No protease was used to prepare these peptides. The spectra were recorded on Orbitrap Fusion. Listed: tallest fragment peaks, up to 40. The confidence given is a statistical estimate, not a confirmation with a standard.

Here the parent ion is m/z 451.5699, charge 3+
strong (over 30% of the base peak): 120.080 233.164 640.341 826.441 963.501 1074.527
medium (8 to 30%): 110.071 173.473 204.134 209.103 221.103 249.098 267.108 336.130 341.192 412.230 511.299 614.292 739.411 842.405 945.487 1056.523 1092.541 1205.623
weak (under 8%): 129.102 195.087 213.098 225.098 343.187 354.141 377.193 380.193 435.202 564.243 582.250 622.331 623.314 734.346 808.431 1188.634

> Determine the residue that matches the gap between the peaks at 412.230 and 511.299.
The distance between the peaks is 99.069, which fits the residue mass of valine (V), 99.068.

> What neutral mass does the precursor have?
1351.688 Da [(m/z − 1.00728) × 3].

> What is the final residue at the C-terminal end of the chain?
Lysine, i.e. K.

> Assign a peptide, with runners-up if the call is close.
FIEHSVEVAHGK, 99%

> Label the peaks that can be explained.
immonium H (110.071); immonium F (120.080); y1-H2O (129.102); int(HG) (195.087); y2 (204.134); int(AH) (209.103); int(HS) (225.098); a2 (233.164); int(EH-H2O) (249.098); int(EH) (267.108); int(EHS-H2O) (336.130); y3 (341.192); int(EHS) (354.141); int(IEH) (380.193); y4 (412.230); y5 (511.299); b5 (614.292); y6-H2O (622.331); y6-NH3 (623.314); y6 (640.341); y7 (739.411); y8-H2O (808.431); y8 (826.441); b7 (842.405); y9-H2O (945.487); y9 (963.501); y10-H2O (1074.527); y10 (1092.541); y11 (1205.623)

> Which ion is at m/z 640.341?
The ion y6 gives the peak at m/z 640.341; it corresponds to the last 6 residues (EVAHGK), charge 1+.